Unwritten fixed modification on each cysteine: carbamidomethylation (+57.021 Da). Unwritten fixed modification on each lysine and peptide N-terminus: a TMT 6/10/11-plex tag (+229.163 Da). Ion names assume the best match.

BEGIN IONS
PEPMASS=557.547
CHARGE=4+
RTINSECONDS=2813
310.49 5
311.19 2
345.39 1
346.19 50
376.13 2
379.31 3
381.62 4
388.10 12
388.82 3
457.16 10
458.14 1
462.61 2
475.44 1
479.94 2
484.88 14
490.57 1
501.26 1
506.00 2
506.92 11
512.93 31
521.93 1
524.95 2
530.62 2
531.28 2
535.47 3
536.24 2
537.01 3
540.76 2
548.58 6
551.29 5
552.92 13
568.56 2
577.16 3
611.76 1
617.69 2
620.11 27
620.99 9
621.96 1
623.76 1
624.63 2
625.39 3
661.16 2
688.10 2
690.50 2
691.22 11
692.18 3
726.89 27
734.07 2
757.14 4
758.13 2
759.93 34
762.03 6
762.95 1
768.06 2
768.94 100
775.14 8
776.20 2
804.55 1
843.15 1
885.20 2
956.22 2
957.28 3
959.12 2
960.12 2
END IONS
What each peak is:
506.00: y4
577.16: y5
775.14: y7
388.10: y7++
768.94: y14++
512.93: y14+++
457.16: b2
620.11: b3
691.22: b4
346.19: b4++
726.89: b11++
661.16: y6-NH3
757.14: y7-H2O
759.93: y14-H2O++
506.92: y14-H2O+++
552.92: prec-H2O++++
458.14: b2 M+1
620.99: b3 M+1
692.18: b4 M+1
758.13: y7-H2O M+1
776.20: y7 M+1
First choice: VQYAPERPGPQPTAETTR
Probability: 90%
Formula: C94[13C]4H156N27[15N]O31 | Calculated mass: 2226.1596 Da | Bonds covered: 6 of 17 | Stretches of unproven order: V1-Q2, P5-Q11, P12-T13, E15-R18

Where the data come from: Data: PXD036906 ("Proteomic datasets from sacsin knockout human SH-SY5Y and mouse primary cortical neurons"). Species of origin: Mus musculus. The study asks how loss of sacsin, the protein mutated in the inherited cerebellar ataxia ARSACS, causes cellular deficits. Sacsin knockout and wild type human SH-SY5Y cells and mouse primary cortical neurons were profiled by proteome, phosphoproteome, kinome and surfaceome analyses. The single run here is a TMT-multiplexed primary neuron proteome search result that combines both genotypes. Proteolytic enzyme: trypsin. Frag. method: CID. Fragments were measured at unit resolution, so match them within 0.5 m/z.